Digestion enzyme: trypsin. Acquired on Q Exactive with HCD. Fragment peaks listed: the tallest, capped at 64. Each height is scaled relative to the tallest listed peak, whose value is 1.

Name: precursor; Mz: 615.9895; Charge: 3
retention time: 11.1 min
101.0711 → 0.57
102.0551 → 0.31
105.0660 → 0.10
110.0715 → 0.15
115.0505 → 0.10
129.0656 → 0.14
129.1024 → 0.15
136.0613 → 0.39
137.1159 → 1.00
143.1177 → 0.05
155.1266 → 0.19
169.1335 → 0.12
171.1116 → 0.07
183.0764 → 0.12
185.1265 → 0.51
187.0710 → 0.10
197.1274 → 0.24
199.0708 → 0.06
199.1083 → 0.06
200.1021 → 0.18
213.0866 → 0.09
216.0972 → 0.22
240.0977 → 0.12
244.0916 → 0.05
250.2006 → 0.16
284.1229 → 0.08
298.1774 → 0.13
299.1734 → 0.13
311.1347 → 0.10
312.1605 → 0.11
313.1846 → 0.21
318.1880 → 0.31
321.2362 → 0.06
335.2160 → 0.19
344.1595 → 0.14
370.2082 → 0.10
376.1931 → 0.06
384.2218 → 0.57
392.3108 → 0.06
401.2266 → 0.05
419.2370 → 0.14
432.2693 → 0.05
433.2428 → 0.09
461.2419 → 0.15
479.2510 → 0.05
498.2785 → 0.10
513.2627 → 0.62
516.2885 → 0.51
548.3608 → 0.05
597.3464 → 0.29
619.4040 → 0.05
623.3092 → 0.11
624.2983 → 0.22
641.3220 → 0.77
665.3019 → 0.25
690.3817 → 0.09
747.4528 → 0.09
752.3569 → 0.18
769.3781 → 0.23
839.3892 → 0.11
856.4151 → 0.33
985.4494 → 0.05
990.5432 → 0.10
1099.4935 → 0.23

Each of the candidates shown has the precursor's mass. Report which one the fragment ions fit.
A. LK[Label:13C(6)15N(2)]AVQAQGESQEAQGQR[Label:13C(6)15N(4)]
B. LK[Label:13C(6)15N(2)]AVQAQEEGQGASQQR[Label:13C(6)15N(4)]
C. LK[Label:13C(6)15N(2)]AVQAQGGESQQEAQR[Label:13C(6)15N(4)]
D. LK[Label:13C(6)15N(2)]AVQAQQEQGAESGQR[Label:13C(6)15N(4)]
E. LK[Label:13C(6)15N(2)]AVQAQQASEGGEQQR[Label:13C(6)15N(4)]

Candidate C. Matched b and y ions stand at 9 for A, 8 for B, 15 for C, 9 for D and 8 for E.

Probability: 99%
Annotation:
185.1265,y1 +R[Label:13C(6)15N(4)]
313.1846,y2 +Q
384.2218,y3 +A
513.2627,y4 +E
641.3220,y5 +Q
769.3781,y6 +Q
856.4151,y7 +S
985.4494,y8 +E
1099.4935,y10 +GG
250.2006,b2 +LK[Label:13C(6)15N(2)]
321.2362,b3 +A
548.3608,b5 +VQ
619.4040,b6 +A
747.4528,b7 +Q
990.5432,b10 +GGE
623.3092,y5-H2O
624.2983,y5-NH3
312.1605,y5-H2O 2+
752.3569,y6-NH3
376.1931,y6-H2O 2+
839.3892,y7-NH3
244.0916,internal GGE
370.2082,internal AVQA
101.0711,Imm-Q
102.0551,Imm-E